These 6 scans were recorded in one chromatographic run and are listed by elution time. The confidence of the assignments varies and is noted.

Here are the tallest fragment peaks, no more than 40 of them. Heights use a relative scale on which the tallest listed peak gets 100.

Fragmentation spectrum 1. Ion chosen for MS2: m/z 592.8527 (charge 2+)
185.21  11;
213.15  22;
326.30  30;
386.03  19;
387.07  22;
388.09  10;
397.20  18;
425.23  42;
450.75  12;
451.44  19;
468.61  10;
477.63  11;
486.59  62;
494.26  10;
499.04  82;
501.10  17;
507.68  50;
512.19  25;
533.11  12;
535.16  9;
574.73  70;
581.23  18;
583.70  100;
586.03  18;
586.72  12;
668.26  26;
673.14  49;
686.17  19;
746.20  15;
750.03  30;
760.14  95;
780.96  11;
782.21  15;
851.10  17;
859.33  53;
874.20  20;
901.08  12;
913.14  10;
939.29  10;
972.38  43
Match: IVIVSSSPQVR
How sure: very strong
Could also be: none close
Modified residues: none | Molecular formula: C52H93N15O16 | Bond coverage: 6 of 10 | Order not fixed by the main ion series: I1-V2, P8-R11
Fragment matches:
  583.70 prec-18(2+)
  760.14 y7
  499.04 y4
  486.59 y9(2+)
  859.33 y8
  673.14 y6
  972.38 y9
  425.23 b4
  326.30 b3
  668.26 b7-18
  512.19 b5
  213.15 b2
  686.17 b7
  586.03 y5
  397.20 a4
  581.23 b6-18
  494.26 b5-18

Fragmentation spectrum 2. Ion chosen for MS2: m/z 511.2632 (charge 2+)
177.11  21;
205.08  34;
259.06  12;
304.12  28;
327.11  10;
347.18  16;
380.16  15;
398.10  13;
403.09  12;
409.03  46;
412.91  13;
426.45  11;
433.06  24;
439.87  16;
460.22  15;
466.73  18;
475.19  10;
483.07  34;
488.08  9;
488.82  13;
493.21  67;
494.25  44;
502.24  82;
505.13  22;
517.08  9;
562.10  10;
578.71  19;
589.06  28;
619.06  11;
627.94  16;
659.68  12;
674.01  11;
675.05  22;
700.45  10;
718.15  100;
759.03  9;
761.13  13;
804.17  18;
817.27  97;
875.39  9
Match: FGVEEIEAK
How sure: weak
Could also be: FVGEEIEAK, very weak
The peaks leave doubt about the order of one residue pair.
Fragment matches, assuming the first:
  718.15 y6
  817.27 y7
  502.24 prec-18(2+)
  409.03 y7(2+)
  205.08 b2
  304.12 b3
  589.06 y5
  433.06 b4
  675.05 b6
  177.11 a2
  804.17 b7
  347.18 y3
  460.22 y4
  562.10 b5
  875.39 b8

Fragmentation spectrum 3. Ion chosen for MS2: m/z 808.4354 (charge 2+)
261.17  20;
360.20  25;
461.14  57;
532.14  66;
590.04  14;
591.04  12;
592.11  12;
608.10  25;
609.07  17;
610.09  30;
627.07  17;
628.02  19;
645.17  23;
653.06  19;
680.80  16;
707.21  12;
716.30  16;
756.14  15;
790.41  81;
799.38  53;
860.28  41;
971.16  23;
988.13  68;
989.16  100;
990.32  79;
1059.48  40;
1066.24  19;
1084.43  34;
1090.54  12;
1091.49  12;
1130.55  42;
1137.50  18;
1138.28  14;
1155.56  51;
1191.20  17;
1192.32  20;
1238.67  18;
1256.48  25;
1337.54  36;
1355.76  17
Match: AIATEAAQNTLATVNK
How sure: very strong
Could also be: none close
Modified residues: none | Molecular formula: C68H118N20O25 | Bond coverage: 11 of 15 | Order not fixed by the main ion series: A1-I2, T4-E5, N9-T10, N15-K16
Fragment matches:
  988.13 y9
  532.14 y5
  461.14 y4
  799.38 prec-18(2+)
  1155.56 b12
  1130.55 y11
  860.28 y8
  1059.48 y10
  1337.54 b14-18
  1084.43 b11
  610.09 b7-18
  360.20 y3
  1256.48 b13
  645.17 y6
  971.16 b10
  261.17 y2
  628.02 b7
  1137.50 b12-18
  1238.67 b13-18
  1355.76 b14
  716.30 y14(2+)
  680.80 y13(2+)
  756.14 b8
  707.21 y14-18(2+)

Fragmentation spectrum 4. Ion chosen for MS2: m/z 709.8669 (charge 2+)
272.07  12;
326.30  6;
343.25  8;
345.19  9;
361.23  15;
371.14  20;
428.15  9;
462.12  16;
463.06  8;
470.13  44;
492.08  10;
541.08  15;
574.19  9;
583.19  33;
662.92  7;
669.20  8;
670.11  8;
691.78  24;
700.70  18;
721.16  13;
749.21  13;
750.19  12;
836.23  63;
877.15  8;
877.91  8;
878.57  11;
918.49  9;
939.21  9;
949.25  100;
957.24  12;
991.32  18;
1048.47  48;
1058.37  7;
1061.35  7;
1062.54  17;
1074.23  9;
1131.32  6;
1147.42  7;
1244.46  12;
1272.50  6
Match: GDVVVVEDNFGIR
How sure: very strong
Could also be: none close
Modified residues: none | Molecular formula: C62H99N17O21 | Bond coverage: 8 of 12 | Order not fixed by the main ion series: G1-V3, V6-E7, D8-N9
Fragment matches:
  949.25 y8
  1048.47 y9
  470.13 b5
  371.14 b4
  700.70 prec-18(2+)
  361.23 y6(2+)
  721.16 y6
  1244.46 b12
  272.07 b3
  492.08 y4
  574.19 y10(2+)
  1074.23 b10
  345.19 y3
  343.25 a4
  1147.42 y10
  1131.32 b11

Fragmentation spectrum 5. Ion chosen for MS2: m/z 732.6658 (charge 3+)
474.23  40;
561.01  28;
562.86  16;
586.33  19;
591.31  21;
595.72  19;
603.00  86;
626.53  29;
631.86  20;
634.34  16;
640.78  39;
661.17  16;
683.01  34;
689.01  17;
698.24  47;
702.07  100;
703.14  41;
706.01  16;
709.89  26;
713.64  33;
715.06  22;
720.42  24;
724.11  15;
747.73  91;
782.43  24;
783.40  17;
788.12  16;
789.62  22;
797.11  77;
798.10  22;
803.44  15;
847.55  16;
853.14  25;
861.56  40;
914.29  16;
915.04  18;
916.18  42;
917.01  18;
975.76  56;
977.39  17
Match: RYYGGC(nem)QC(nem)VDVVEDIAR
How sure: strong
Could also be: none close
Modified residues: N-ethylmaleimide on C6 and N-ethylmaleimide on C8 | Molecular formula: C94H142N26O31S2 | Bond coverage: 7 of 16 | Order not fixed by the main ion series: R1-C8, D14-I15, A16-R17
Fragment matches:
  702.07 y6
  747.73 b11(2+)
  603.00 y5
  797.11 b12(2+)
  975.76 b15(2+)
  698.24 b10(2+)
  916.18 y8
  703.14 y6 isotope
  861.56 b13(2+)
  474.23 y4
  640.78 b9(2+)
  591.31 b8(2+)
  917.01 y8 isotope
  788.12 b12-18(2+)

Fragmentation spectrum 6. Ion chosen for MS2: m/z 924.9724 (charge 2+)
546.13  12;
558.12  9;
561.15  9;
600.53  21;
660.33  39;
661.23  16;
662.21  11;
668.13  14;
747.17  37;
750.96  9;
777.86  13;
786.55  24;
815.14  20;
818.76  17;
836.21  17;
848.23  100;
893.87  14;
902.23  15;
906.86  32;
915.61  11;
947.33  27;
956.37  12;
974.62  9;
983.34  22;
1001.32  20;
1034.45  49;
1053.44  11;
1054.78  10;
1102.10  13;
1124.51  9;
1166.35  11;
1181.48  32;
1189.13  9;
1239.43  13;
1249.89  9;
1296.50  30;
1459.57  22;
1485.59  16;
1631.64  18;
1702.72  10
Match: YILYDFSVTSNSLQAK
How sure: very strong
Could also be: none close
Modified residues: none | Molecular formula: C85H129N19O27 | Bond coverage: 11 of 15 | Order not fixed by the main ion series: Y1-L3, S12-Q14
Fragment matches:
  848.23 y8
  1034.45 y10
  660.33 y6
  747.17 y7
  1181.48 y11
  1296.50 y12
  947.33 y9
  983.34 b8-18
  1459.57 y13
  815.14 b6
  1001.32 b8
  1631.64 b14
  1485.59 b13-18
  661.23 y6 isotope
  902.23 b7
  668.13 b5
  777.86 y14-18(2+)
  546.13 y5
  915.61 prec-18(2+)
  1702.72 b15

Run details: Proteins were subjected to digestion with trypsin. How were the spectra acquired? On Orbitrap Fusion Lumos, using CID. Expect fragment mass errors of up to 0.5 m/z.